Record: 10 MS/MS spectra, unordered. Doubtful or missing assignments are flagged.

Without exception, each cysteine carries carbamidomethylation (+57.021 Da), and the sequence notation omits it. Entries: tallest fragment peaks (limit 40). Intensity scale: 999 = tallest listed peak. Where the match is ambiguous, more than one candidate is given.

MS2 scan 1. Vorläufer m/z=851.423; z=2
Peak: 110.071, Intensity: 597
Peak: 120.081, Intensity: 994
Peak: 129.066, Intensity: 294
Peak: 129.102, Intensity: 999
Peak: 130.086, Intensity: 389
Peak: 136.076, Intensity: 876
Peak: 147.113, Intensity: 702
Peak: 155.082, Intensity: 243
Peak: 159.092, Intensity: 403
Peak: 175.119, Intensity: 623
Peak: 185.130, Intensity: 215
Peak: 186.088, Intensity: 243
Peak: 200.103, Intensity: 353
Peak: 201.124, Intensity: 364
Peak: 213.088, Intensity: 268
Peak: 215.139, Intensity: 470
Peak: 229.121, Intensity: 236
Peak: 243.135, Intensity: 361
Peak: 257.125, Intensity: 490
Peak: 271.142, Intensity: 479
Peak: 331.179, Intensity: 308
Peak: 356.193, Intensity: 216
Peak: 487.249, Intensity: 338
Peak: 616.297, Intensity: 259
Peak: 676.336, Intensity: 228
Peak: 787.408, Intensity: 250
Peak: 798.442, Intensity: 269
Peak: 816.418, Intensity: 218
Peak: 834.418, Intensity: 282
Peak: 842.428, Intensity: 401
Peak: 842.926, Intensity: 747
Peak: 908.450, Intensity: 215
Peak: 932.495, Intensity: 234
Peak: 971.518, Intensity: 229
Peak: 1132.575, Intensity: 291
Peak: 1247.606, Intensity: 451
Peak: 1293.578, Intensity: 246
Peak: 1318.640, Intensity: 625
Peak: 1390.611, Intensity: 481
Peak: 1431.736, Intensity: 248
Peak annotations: 129.102 y1-H2O+; 130.086 y1-NH3+; 147.113 y1+; 200.103 b2+; 271.142 b3+; 787.408 y15++; 842.428 p-H2O++; 842.926 p-NH3++; 932.495 y8+; 1132.575 y10+; 1247.606 y11+; 1318.640 y12+; 1431.736 y13+
Best candidate: QAAIADAEQRGEMALK (0.90)
PTMs: none
Explained intensity: 38%
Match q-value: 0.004
Termini: one end was not made by the enzyme
Order not fixed by the main ion series: A7-E8, Q9-L15

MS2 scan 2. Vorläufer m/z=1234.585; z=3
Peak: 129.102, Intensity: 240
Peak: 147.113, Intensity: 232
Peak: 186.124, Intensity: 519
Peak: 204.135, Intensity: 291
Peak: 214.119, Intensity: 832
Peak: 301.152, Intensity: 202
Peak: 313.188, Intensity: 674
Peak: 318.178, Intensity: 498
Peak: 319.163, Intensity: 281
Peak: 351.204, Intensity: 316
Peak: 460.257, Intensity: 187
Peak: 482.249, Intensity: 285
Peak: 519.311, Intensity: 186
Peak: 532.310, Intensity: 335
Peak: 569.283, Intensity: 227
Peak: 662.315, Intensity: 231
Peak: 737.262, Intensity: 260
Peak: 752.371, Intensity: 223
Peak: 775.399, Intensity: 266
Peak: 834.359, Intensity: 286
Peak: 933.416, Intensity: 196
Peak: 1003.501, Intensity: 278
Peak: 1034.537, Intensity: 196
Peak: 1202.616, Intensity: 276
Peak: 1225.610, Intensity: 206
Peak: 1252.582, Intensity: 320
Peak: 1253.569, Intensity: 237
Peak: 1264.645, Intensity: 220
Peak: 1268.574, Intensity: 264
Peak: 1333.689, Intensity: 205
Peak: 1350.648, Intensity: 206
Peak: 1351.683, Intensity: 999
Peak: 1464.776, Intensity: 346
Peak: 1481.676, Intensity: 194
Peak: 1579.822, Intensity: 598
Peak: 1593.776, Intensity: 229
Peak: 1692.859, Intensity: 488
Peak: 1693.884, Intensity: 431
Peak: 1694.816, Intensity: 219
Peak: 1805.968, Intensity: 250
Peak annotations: 129.102 y1-H2O+; 147.113 y1+; 186.124 y2-H2O+; 204.135 y2+; 301.152 y3-NH3+; 318.178 y3+; 532.310 y5+; 737.262 b7+; 1252.582 y12+; 1593.776 y15+; 1694.816 y16+
Best candidate: SAM(ox)CAEAIVAGLSVETLEGTTLEVGCSGDMLTINGK selected as M+1 (0.40); else SAMCAEAIVAGLSVETLEGTTLEVGCSGDM(ox)LTINGK selected as M+1 (0.20)

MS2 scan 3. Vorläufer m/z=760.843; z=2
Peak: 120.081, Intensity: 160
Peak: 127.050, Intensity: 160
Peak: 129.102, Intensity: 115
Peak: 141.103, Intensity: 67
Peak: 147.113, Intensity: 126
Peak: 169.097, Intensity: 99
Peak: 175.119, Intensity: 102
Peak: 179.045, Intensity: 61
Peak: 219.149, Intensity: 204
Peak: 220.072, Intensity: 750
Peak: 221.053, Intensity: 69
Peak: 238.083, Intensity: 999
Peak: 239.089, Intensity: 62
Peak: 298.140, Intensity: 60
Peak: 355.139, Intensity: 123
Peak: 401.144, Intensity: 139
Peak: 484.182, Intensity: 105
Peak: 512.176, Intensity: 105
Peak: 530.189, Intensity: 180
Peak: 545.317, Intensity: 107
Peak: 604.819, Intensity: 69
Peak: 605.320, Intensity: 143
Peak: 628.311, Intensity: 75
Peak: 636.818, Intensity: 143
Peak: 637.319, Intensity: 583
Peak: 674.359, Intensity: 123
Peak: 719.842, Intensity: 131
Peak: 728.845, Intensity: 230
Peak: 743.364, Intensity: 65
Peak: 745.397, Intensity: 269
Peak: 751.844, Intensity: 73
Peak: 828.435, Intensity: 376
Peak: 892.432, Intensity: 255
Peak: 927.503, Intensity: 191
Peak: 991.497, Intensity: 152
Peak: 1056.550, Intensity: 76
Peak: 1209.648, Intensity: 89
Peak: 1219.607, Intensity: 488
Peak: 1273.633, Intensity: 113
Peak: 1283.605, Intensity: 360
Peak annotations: none made
Best candidate: none found

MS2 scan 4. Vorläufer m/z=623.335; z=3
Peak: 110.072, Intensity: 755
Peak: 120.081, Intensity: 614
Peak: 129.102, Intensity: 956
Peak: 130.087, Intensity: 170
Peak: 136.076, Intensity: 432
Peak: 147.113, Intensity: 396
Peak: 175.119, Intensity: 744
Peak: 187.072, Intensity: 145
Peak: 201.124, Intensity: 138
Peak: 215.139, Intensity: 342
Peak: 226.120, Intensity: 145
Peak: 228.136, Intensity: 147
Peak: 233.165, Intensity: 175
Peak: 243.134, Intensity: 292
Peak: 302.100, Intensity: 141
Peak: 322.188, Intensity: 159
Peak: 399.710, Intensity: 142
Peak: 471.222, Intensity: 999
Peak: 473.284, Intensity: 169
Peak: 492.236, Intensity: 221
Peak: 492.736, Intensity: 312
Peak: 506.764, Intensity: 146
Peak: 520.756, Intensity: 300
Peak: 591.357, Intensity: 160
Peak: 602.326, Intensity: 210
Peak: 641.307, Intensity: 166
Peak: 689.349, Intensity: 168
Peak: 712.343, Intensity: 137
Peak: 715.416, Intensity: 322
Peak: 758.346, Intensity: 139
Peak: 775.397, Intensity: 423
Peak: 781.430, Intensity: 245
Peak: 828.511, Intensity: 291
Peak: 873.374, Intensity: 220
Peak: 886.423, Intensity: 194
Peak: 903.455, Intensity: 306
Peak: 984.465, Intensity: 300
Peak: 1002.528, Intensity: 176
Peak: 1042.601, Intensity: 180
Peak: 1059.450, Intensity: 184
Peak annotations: none made
Best candidate: no reliable match

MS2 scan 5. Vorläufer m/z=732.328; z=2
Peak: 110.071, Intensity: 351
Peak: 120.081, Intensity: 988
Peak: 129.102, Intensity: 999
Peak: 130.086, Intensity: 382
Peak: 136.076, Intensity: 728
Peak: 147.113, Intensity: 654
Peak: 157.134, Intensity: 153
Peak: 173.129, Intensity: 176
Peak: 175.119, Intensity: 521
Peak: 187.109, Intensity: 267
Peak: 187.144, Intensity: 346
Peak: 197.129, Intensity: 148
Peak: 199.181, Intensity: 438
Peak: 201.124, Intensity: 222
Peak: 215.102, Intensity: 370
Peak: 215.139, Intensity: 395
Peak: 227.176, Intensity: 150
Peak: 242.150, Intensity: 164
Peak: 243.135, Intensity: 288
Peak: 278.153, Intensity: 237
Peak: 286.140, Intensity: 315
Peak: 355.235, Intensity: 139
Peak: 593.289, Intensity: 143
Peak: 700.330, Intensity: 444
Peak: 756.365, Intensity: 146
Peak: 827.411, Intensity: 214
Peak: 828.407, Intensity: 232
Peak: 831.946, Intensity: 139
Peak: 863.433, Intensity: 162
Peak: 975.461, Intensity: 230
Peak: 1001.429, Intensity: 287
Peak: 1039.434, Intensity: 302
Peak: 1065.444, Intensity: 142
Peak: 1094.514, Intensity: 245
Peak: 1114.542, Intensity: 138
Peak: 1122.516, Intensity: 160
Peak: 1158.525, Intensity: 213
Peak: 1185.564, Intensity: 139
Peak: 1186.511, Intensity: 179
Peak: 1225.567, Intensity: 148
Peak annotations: 120.081 imm. F; 129.102 y1-H2O+; 130.086 y1-NH3+; 147.113 y1+; 187.109 a2+; 215.102 b2+; 278.153 y2+; 286.140 b3+; 700.330 p-CH4SO++; 1039.434 b9+; 1065.444 y8+; 1122.516 b10-CH4SO+; 1185.564 y10-CH4SO+; 1186.511 b10+
Best candidate: VDALM(ox)DEINFMK with a sodium ion in place of a proton (+21.982 Da); the site is not settled (0.90)
Protein match: Keratin, type II cytoskeletal 5 (KRT5, P13647)
Species: Homo sapiens

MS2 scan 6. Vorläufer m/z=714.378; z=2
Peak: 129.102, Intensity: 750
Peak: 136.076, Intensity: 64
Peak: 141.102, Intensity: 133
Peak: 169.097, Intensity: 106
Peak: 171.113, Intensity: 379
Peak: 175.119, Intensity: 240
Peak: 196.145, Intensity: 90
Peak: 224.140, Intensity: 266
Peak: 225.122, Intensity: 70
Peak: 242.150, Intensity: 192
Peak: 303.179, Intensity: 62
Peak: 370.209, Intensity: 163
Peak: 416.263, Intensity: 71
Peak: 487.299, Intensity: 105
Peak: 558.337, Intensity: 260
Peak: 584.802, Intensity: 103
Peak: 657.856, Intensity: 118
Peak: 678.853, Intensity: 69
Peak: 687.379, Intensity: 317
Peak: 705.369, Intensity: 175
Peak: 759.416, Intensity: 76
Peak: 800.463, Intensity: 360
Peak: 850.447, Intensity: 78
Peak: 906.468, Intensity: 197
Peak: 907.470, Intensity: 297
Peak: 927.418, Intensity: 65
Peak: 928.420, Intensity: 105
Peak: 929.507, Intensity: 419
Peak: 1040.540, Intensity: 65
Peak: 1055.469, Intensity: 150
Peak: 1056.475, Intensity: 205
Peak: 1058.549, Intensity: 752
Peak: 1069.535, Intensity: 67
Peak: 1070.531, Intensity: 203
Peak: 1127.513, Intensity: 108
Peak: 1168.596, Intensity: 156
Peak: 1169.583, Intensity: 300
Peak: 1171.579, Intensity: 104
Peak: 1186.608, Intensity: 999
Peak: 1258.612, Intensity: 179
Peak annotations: 175.119 y1+; 224.140 b2-H2O+; 225.122 b2-NH3+; 242.150 b2+; 303.179 y2+; 370.209 b3+; 416.263 y3+; 487.299 y4+; 558.337 y5+; 584.802 y10-H2O++; 657.856 y11++; 687.379 y6+; 705.369 p-H2O++; 800.463 y7+; 929.507 y8+; 1040.540 y9-H2O+; 1058.549 y9+; 1168.596 y10-H2O+; 1169.583 y10-NH3+; 1186.608 y10+
Best candidate: (ac)-AKQEELEAALQR (0.90)
PTMs: acetylation on the N-terminus
Explained intensity: 60%
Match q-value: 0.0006
Protein match: Keratin, type II cytoskeletal 7 (KRT7, P08729)
Species: Homo sapiens
Order not fixed by the main ion series: none

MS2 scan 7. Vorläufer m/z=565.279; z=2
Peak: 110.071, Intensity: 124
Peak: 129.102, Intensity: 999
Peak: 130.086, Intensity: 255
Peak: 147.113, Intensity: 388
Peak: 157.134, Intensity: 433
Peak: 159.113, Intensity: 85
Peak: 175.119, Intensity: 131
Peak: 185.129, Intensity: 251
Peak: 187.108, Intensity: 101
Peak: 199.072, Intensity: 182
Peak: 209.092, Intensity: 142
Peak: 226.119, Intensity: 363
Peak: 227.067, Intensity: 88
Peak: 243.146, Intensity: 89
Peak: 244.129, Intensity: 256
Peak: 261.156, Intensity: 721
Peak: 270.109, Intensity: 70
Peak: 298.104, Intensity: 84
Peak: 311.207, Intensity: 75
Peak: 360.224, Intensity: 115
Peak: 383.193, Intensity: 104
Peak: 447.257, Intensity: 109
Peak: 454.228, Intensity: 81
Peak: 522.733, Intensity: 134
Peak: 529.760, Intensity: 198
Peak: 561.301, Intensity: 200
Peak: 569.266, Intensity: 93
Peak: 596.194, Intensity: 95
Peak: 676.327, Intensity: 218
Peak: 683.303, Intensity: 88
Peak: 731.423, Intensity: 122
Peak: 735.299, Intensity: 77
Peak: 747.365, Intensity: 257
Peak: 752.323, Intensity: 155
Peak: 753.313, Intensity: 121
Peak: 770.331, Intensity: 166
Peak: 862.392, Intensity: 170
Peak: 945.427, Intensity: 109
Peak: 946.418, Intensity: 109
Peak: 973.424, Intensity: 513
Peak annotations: 129.102 y1-H2O+; 130.086 y1-NH3+; 147.113 y1+; 157.134 a2+; 159.113 int(SV-CO); 185.129 b2+; 187.108 int(SV); 199.072 int(T(-h2o)D); 243.146 y2-H2O+; 244.129 y2-NH3+; 261.156 y2+; 270.109 int(T(-h2o)DA); 360.224 y3+; 383.193 b4+; 447.257 y4+; 454.228 b5+; 529.760 y10++; 561.301 y5+; 676.327 y6+; 683.303 b7+; 747.365 y7+; 752.323 b8-H2O+; 753.313 b8-NH3+; 770.331 b8+; 862.392 y8+; 945.427 y9+
Best candidate: ALT(-h2o)DADNSVNK (0.90)
PTMs: dehydration on T3
Explained intensity: 73%
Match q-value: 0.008
Protein match: Laminin subunit alpha-3 (LAMA3, Q16787)
Species: Homo sapiens
Order not fixed by the main ion series: none

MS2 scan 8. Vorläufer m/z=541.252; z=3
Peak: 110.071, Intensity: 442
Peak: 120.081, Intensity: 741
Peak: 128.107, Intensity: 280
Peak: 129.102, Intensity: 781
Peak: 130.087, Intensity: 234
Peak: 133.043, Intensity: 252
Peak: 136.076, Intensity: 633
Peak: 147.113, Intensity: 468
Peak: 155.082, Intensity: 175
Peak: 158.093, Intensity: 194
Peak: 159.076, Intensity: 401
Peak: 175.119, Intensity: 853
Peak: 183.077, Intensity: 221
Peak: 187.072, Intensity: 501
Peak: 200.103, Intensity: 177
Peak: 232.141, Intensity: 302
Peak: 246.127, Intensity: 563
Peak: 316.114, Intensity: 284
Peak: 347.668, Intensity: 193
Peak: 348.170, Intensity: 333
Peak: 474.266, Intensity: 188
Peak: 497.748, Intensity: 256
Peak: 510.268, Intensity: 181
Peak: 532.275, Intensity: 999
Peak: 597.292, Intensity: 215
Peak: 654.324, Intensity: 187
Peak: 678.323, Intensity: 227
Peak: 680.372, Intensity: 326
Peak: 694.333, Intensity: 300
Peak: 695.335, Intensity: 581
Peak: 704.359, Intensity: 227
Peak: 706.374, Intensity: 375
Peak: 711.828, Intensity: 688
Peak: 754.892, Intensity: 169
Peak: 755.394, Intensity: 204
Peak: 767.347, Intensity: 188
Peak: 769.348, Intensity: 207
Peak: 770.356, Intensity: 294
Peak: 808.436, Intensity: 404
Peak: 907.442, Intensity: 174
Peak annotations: 158.093 y1-NH3+; 175.119 y1+; 183.077 b2-NH3+; 200.103 b2+; 232.141 y2+; 474.266 y4+; 704.359 y6+; 711.828 y14++; 767.347 y15-NH3++
Best candidate: AQGGDGVVPDTELEGR and a sodium ion in place of a proton (+21.982 Da), position not fixed by the fragments (0.40)

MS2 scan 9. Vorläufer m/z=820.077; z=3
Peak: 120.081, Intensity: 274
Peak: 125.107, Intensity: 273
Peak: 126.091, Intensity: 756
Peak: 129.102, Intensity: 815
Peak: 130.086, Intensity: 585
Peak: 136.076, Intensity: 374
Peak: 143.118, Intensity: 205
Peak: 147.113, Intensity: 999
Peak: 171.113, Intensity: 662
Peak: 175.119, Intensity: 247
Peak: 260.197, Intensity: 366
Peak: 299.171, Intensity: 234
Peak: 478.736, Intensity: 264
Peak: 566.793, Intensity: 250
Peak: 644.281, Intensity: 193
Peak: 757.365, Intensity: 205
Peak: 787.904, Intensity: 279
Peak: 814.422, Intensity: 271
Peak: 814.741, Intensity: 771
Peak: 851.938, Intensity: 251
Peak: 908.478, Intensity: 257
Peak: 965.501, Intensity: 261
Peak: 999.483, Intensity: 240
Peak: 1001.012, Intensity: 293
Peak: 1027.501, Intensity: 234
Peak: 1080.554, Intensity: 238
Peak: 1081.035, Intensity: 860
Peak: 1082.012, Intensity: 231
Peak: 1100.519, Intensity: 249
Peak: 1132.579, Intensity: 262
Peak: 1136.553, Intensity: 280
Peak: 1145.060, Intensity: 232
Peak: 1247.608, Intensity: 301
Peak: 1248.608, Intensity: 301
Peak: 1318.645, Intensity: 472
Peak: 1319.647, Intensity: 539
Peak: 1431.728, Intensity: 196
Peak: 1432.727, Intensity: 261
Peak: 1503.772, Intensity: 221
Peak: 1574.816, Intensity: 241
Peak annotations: 129.102 y1-H2O+; 130.086 y1-NH3+; 143.118 a1+; 147.113 y1+; 171.113 b1+; 260.197 y2+; 299.171 b2+; 478.736 b8++; 566.793 y10++; 644.281 b5+; 757.365 b6+; 1027.501 b9+; 1132.579 y10+; 1247.608 y11+; 1248.608 y11+ iso1; 1318.645 y12+; 1319.647 y12+ iso1; 1431.728 y13+; 1432.727 y13+ iso1
Best candidate: (ac)-KQCANLQAAIADAEQRGEMALK (0.90)
PTMs: acetylation on the N-terminus
Explained intensity: 51%
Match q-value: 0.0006
Order not fixed by the main ion series: C3-N5, Q7-A8, A13-A20

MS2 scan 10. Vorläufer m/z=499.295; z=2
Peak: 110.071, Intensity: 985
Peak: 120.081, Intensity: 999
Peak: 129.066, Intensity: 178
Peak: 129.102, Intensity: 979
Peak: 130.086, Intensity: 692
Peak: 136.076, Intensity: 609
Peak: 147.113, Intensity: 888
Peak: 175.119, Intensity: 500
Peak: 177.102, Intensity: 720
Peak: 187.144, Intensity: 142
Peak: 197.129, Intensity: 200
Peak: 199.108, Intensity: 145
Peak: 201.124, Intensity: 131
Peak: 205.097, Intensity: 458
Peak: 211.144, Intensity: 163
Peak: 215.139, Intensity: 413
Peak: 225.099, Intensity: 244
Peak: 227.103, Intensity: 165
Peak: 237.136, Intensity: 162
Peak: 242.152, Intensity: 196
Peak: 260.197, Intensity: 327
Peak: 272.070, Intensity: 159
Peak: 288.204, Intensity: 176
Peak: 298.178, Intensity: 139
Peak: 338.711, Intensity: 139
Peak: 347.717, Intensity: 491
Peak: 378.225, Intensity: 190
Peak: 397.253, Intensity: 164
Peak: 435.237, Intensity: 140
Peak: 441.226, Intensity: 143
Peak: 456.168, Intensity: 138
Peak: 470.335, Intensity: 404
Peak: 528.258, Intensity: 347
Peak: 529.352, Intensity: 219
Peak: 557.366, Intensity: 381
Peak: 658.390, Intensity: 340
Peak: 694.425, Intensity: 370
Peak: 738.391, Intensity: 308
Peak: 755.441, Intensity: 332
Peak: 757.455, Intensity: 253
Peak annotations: 110.071 imm. H; 120.081 imm. F; 129.102 y1-H2O+; 130.086 y1-NH3+; 147.113 y1+; 177.102 a2+; 205.097 b2+; 211.144 int(PL); 225.099 int(HS); 237.136 int(VH); 260.197 y2+; 298.178 int(SPL); 338.711 y6-H2O++; 347.717 y6++; 397.253 y7++; 435.237 int(HSPL); 441.226 b4+; 470.335 y4+; 528.258 b5+; 557.366 y5+; 694.425 y6+; 738.391 b7+
Best candidate: GFVHSPLLK (0.99)
PTMs: none
Explained intensity: 68%
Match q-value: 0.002
Termini: one end was not made by the enzyme
Order not fixed by the main ion series: G1-F2, P6-L7

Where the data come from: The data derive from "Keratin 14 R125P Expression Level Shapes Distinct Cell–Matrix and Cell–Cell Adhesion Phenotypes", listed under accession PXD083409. This sample is of Homo sapiens origin. Enzyme used for proteolysis: trypsin. For these measurements the instrument was Q Exactive HF.